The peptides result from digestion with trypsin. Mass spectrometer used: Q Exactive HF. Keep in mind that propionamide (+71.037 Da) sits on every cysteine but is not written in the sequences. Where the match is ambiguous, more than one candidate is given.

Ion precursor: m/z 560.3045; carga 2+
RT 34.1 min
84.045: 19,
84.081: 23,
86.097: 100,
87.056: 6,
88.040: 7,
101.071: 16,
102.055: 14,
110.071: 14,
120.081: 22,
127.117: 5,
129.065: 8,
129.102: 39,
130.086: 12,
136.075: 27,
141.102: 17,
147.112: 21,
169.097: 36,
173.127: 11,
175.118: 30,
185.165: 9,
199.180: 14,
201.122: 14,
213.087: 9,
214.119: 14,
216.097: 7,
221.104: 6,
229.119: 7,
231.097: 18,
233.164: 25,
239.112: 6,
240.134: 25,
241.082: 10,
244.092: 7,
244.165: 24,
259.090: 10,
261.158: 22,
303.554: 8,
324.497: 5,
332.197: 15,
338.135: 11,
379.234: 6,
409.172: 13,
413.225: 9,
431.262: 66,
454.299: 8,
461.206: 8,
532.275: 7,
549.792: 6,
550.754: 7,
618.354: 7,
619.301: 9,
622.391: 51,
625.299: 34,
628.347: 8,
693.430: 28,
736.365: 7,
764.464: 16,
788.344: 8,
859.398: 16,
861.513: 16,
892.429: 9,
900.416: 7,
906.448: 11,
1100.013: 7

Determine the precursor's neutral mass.
It comes to 1118.594 Da, via (m/z − 1.00728) × 2.

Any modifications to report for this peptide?
Modifications to report: none.

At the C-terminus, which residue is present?
The residue is lysine (K).

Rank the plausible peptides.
{"EEPAAPAPLPK": 0.99}

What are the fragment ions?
{"y1": 147.112, "y2": 244.165, "y4": 454.299, "y6": 622.391, "y7": 693.430, "y8": 764.464, "y9": 861.513, "y9^2": 431.262, "b2": 259.090, "y1-H2O": 129.102, "y1-NH3": 130.086, "b2-H2O": 241.082, "b3-H2O": 338.135, "b4-H2O": 409.172, "a1": 102.055, "a2": 231.097, "internal-PAA": 240.134, "internal-PAPL": 379.234, "imm(E-H2O)": 84.045, "imm(K-NH3)": 84.081, "imm(L/I)": 86.097}
Likely interfering peptide: LFAYPDTHR, charge 2, m/z 560.28; its peaks: y1 175.118, b2 261.158, b3 332.197, y3 413.225, y5 625.299, y7 859.398